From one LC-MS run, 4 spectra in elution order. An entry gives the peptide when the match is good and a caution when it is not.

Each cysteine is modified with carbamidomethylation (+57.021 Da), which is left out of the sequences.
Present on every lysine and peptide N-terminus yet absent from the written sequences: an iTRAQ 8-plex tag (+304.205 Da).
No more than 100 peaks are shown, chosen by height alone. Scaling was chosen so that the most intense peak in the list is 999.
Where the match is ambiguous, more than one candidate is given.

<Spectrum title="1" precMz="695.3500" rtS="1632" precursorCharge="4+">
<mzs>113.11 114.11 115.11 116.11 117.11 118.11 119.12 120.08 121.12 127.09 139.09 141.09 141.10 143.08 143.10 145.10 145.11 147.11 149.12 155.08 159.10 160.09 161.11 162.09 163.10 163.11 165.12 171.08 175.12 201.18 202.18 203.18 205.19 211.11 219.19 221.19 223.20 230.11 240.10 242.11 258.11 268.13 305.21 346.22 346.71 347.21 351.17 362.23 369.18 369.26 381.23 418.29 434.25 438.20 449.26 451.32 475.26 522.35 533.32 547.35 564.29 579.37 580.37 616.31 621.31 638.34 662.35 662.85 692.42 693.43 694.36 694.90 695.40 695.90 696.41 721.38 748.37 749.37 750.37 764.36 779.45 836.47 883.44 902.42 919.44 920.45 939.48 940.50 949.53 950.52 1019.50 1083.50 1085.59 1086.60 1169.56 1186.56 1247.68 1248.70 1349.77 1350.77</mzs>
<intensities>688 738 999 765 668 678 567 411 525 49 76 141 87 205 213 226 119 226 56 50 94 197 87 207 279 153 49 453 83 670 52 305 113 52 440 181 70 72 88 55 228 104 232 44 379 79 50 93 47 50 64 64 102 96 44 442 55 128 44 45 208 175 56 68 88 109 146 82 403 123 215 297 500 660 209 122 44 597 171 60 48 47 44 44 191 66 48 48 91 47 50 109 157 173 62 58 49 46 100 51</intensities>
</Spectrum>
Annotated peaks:
451.32	y1 +K
522.35	y2 +A
579.37	y3 +G
692.42	y4 +P[Oxidation]
346.71	y4^2
779.45	y5 +S
836.47	y6 +G
475.26	y7^2 +P[Oxidation]
362.23	b1 +G
449.26	b2 +S
564.29	b3 +D
621.31	b4 +G
749.37	b5 +Q
919.44	b7 +P[Oxidation]G
1186.56	b10 +PP[Oxidation]G
381.23	y5-H2O^2
721.38	a5
230.11	GTA internal
240.10	P[Oxidation]GS-H2O internal
242.11	P[Oxidation]GA internal
258.11	P[Oxidation]GS internal
268.13	P[Oxidation]GP internal
369.18	PP[Oxidation]GT internal
438.20	P[Oxidation]GPP[Oxidation]G internal
305.21	cleaved tag
113.11	reporter ion
114.11	reporter ion
115.11	reporter ion
116.11	reporter ion
117.11	reporter ion
118.11	reporter ion
119.12	reporter ion
121.12	reporter ion
347.21	y4^2+i
693.43	y4+i
750.37	b5+i
920.45	b7+i
Hits:
1) GSDGQP[Oxidation]GPP[Oxidation]GPP[Oxidation]GTAGFP[Oxidation]GSP[Oxidation]GAK (confidence 0.65)
Observed mass: 2777.371 Da

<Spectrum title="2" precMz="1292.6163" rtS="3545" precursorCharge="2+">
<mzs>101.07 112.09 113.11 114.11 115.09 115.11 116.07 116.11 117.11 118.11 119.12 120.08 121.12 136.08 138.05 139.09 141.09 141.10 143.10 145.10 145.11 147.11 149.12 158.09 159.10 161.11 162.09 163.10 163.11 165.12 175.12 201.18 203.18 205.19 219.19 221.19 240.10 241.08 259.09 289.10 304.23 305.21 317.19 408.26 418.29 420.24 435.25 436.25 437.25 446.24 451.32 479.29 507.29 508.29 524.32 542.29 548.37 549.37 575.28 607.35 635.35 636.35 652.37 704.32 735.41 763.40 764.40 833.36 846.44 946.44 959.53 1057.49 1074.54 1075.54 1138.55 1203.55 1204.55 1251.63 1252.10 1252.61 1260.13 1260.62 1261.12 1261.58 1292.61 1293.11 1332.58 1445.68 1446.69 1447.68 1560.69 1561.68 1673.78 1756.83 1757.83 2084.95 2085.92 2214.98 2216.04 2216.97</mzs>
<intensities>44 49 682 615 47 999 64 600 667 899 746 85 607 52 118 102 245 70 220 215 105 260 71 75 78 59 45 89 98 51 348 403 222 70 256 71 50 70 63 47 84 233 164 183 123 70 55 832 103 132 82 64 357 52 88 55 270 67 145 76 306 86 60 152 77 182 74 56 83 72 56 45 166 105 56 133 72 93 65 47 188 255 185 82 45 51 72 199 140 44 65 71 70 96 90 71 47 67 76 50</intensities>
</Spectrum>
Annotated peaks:
175.12	y1 +R
317.19	y3 +AA
446.24	y4 +E
575.28	y5 +E
704.32	y6 +E
833.36	y7 +E
946.44	y8 +L
1203.55	y10 +EQ
1332.58	y11 +E
1445.68	y12 +L
1560.69	y13 +D
1673.78	y14 +L
436.25	b1 +M
507.29	b2 +A
635.35	b3 +Q
763.40	b4 +Q
1138.55	b7 +M[Oxidation]LD
1251.63	b8 +L
158.09	y1-NH3
1057.49	y9-NH3
846.44	b5-CH4SO
959.53	b6-CH4SO
408.26	a1
479.29	a2
607.35	a3
735.41	a4
101.07	Q immonium
112.09	R-NH3 immonium
305.21	cleaved tag
113.11	reporter ion
114.11	reporter ion
115.11	reporter ion
116.11	reporter ion
117.11	reporter ion
118.11	reporter ion
119.12	reporter ion
121.12	reporter ion
437.25	b1+i
508.29	b2+i
636.35	b3+i
764.40	b4+i
1204.55	y10+i
1446.69	y12+i
1447.68	y12+2i
Hits:
1) MAQQM[Oxidation]LDLEEQLEEEEAAR isolated at M+1 (confidence 0.99)
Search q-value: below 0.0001 | Protein match: Myosin-11 (MYH11, P35749) | Species: Homo sapiens | Observed mass: 2583.218 Da (M+1 peak)

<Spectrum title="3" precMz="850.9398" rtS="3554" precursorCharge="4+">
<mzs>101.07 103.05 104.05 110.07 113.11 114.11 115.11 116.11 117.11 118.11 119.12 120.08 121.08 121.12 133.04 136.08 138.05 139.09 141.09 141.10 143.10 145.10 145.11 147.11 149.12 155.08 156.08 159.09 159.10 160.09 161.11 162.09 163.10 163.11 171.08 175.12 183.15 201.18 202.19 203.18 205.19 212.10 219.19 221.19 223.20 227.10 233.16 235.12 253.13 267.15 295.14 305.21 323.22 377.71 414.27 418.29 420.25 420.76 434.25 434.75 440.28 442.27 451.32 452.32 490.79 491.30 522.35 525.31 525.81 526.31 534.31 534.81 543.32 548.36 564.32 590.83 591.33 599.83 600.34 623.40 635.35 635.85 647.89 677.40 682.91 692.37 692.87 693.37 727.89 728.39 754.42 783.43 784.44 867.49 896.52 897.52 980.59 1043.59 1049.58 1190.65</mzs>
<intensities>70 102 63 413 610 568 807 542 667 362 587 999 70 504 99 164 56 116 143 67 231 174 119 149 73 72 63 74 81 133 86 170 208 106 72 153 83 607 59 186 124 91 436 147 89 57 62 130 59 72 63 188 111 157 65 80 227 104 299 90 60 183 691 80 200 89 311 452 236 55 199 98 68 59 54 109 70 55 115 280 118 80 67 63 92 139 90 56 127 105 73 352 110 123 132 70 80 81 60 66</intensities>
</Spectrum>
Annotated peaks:
451.32	y1 +K
522.35	y2 +A
623.40	y3 +T
783.43	y4 +C
896.52	y5 +I
1043.59	y6 +F
1190.65	y7 +F
442.27	b1 +H
543.32	b2 +T
600.34	b3 +G
754.42	b5 +PG
377.71	b5^2
867.49	b6 +I
434.25	b6^2
980.59	b7 +L
490.79	b7^2
534.31	b8^2 +S
599.83	b9^2 +M
635.35	b10^2 +A
692.37	b11^2 +N
727.89	b12^2 +A
525.31	b2-H2O
590.83	b9-H2O^2
414.27	a1
155.08	GP internal
212.10	PN internal
267.15	FF-CO internal
295.14	FF internal
101.07	Q immonium
104.05	M immonium
110.07	H immonium
133.04	C(cam) immonium
305.21	cleaved tag
113.11	reporter ion
114.11	reporter ion
115.11	reporter ion
116.11	reporter ion
117.11	reporter ion
118.11	reporter ion
119.12	reporter ion
121.12	reporter ion
434.75	b6^2+i
452.32	y1+i
491.30	b7^2+i
526.31	b2-H2O+i
534.81	b8^2+i
591.33	b9-H2O^2+i
635.85	b10^2+i
692.87	b11^2+i
693.37	b11^2+2i
728.39	b12^2+i
784.44	y4+i
897.52	y5+i
Hits:
1) HTGPGILSMANAGPNTNGSQFFICTAK isolated at M+1 (confidence 0.75)
2) HTGPGILSMANAGPNTN[Deamidated]GSQFFICTAK (confidence 0.15)
The 1 Da shift has two readings: isotope or deamidation.
Protein match: Peptidyl-prolyl cis-trans isomerase A (PPIA, P62937) | Species: Homo sapiens | Observed mass: 3399.730 Da (M+1 peak)

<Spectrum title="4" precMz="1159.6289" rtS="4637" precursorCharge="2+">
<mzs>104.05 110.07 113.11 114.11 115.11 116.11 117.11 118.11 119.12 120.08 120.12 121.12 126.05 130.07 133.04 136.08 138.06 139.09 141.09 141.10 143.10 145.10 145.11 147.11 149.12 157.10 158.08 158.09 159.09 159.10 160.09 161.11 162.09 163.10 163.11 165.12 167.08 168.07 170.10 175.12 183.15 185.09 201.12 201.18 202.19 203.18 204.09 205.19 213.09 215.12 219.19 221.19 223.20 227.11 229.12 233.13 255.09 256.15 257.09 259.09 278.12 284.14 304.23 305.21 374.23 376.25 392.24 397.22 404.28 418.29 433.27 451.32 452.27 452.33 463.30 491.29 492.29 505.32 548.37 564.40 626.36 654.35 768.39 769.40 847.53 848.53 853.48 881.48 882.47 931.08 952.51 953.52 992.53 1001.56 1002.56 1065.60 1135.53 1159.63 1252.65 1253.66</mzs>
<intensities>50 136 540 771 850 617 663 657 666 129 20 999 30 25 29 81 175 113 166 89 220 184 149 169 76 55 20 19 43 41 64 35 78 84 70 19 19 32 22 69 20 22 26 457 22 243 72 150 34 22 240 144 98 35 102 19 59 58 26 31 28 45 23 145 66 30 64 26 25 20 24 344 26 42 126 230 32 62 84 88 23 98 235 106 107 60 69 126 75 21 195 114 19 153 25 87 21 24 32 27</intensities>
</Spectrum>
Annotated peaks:
451.32	y1 +K
564.40	y2 +L
847.53	y4 +PW
1252.65	y8
491.29	b1 +W
654.35	b2 +Y
768.39	b3 +N
881.48	b4 +L
952.51	b5 +A
1065.60	b6 +I
463.30	a1
626.36	a2
853.48	a4
397.22	PWL internal
133.04	C(cam) immonium
136.08	Y immonium
159.09	W immonium
113.11	reporter ion
114.11	reporter ion
115.11	reporter ion
116.11	reporter ion
117.11	reporter ion
118.11	reporter ion
119.12	reporter ion
120.12	reporter ion
121.12	reporter ion
492.29	b1+i
769.40	b3+i
848.53	y4+i
953.52	b5+i
1253.66	y8+i
Hits:
1) WYNLAIGSTCPWLK isolated at M+1 (confidence 0.99)
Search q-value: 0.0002 | Protein match: Protein AMBP (AMBP, P02760) | Species: Homo sapiens | Observed mass: 2317.243 Da (M+1 peak)

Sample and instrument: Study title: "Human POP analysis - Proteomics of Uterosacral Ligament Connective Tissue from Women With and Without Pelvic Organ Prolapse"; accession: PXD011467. Taxonomy: Homo sapiens. Sample conditions: material: uterosacral ligament connective tissue. The digest was prepared with trypsin. Data acquired on Q Exactive.